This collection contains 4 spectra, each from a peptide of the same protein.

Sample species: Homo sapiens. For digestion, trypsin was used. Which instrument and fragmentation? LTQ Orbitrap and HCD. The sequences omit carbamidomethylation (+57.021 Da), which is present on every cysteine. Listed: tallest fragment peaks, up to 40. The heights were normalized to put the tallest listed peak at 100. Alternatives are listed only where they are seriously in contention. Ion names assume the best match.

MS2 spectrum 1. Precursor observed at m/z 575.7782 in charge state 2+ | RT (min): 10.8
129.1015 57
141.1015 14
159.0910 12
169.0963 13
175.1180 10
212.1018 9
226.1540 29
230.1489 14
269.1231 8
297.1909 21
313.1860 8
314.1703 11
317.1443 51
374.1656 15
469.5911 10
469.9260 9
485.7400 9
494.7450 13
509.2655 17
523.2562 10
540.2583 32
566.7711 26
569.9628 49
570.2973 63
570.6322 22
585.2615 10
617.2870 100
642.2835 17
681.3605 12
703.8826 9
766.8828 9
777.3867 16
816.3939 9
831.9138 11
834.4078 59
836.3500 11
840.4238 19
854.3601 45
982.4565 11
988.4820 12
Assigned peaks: y4 = 317.1443, y5 = 374.1656, y8 = 585.2615, y9 = 642.2835, y11 = 854.3601, y12 = 982.4565, y13^2+ = 540.2583, b2 = 169.0963, b3 = 297.1909, b5 = 509.2655, b9 = 777.3867, b10 = 834.4078, b12 = 988.4820, b12^2+ = 494.7450, b13^2+ = 523.2562, y11-H2O = 836.3500, b10-H2O = 816.3939, b12-H2O^2+ = 485.7400, a2 = 141.1015, precursor-H2O^2+ = 566.7711, GPG internal = 212.1018, PK internal = 226.1540, GPGG internal = 269.1231
First choice: APKPDGPGGGPGGS - confident, 99%

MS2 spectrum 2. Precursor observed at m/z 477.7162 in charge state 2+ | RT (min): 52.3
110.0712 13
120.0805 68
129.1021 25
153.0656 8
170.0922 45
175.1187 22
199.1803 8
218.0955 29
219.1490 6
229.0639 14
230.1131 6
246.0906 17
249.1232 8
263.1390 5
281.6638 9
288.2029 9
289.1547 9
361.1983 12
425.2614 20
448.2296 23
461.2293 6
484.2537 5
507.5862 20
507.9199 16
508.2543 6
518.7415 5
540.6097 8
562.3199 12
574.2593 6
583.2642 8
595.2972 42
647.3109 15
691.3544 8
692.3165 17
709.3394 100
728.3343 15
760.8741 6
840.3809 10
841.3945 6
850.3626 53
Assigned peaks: y1 = 175.1187, y2 = 361.1983, y3 = 448.2296, y4 = 595.2972, y5 = 709.3394, y6 = 840.3809, b2 = 246.0906, y5-NH3 = 692.3165, b2-NH3 = 229.0639, a2 = 218.0955, Imm-F = 120.0805
First choice: NMNFSWR - confident, 99%

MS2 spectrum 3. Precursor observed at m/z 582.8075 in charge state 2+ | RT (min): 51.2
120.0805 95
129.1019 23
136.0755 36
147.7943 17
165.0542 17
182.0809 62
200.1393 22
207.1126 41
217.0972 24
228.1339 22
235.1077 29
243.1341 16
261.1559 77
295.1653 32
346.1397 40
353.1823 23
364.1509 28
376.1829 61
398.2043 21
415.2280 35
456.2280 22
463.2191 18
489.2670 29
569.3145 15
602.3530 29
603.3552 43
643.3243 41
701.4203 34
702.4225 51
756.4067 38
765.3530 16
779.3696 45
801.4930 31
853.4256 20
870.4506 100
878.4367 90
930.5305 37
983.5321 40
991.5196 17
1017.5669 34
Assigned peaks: y1 = 182.0809, y2 = 295.1653, y7 = 878.4367, b4 = 415.2280, b6 = 643.3243, b7 = 756.4067, b8 = 870.4506, b9 = 983.5321, b4-NH3 = 398.2043, b8-NH3 = 853.4256, PMIN internal = 456.2280, PMINL internal = 569.3145, Imm-Y = 136.0755
First choice: KTGQPMINLY - confident, 99%

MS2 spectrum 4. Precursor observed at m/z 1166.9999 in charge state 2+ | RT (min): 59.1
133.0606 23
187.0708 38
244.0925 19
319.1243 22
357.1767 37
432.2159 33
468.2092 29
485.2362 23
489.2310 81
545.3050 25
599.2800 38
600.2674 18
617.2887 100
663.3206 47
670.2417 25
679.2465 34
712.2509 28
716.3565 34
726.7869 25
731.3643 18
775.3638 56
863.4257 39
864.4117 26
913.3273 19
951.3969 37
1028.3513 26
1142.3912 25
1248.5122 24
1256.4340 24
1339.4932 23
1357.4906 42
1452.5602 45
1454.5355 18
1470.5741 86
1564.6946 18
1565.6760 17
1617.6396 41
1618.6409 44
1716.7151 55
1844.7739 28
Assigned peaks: y1 = 133.0606, y3 = 319.1243, y5 = 489.2310, y6 = 617.2887, y7 = 716.3565, y8 = 863.4257, b6 = 712.2509, b8 = 913.3273, b9 = 1028.3513, b10 = 1142.3912, b11 = 1256.4340, b12 = 1357.4906, b12^2+ = 679.2465, b13 = 1470.5741, b14 = 1617.6396, b15 = 1716.7151, b16 = 1844.7739, b17^2+ = 951.3969, y2-H2O = 244.0925, y6-H2O = 599.2800, y6-NH3 = 600.2674, b12-H2O = 1339.4932, b12-H2O^2+ = 670.2417, b13-H2O = 1452.5602, b13-H2O^2+ = 726.7869, GE internal = 187.0708, GLGE internal = 357.1767, b14 iso1 = 1618.6409
First choice: HDSEQDNSDNNTIFVQGLGEN - confident, 99%

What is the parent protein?
RNA-binding protein FUS (FUS, P35637).

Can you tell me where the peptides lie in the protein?
HDSEQDNSDNNTIFVQGLGEN (275-295), KTGQPMINLY (316-325), NMNFSWR (435-441), APKPDGPGGGPGGS (449-462).

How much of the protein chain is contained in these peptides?
covered=52; length=526 residues; coverage=10%